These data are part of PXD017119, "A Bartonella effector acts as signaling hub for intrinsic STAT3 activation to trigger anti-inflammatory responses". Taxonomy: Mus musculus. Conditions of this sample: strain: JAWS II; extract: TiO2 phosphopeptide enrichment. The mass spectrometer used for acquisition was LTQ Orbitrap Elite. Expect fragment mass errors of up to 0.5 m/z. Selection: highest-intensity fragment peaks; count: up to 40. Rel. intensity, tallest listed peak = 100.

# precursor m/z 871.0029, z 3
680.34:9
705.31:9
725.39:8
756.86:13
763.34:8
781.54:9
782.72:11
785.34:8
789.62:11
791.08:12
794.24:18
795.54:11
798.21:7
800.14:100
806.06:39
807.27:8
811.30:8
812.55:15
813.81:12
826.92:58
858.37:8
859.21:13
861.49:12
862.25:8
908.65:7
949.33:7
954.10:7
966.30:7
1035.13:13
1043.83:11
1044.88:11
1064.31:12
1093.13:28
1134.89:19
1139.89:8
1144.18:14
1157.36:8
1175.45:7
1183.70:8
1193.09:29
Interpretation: NLAKPGVTS(+79.97)TS(+79.97)DSEDEDDQEGEK
ID confidence: speculative
Other candidates: NLAKPGVTS(+79.97)TSDS(+79.97)EDEDDQEGEK [speculative]; NLAKPGVTS(+79.97)T(+79.97)SDSEDEDDQEGEK [speculative]; NLAKPGVTST(+79.97)S(+79.97)DSEDEDDQEGEK [speculative]
Localization is not certain.
Annotation (first sequence):
| m/z | ion |
|---|---|
| 705.31 | y6 |
| 949.33 | y8 |
| 1064.31 | y9 |
| 966.30 | y16²⁺ |
| 1093.13 | y19²⁺ |
| 795.54 | y21³⁺ |
| 680.34 | b7 |
| 954.10 | b17²⁺ |
| 1139.89 | b20²⁺ |
| 1175.45 | y10-H2O |
| 763.34 | b8-H2O |
| 725.39 | b14-H3PO4²⁺ |
| 782.72 | b15-H3PO4²⁺ |
| 781.54 | b8 or y13²⁺ |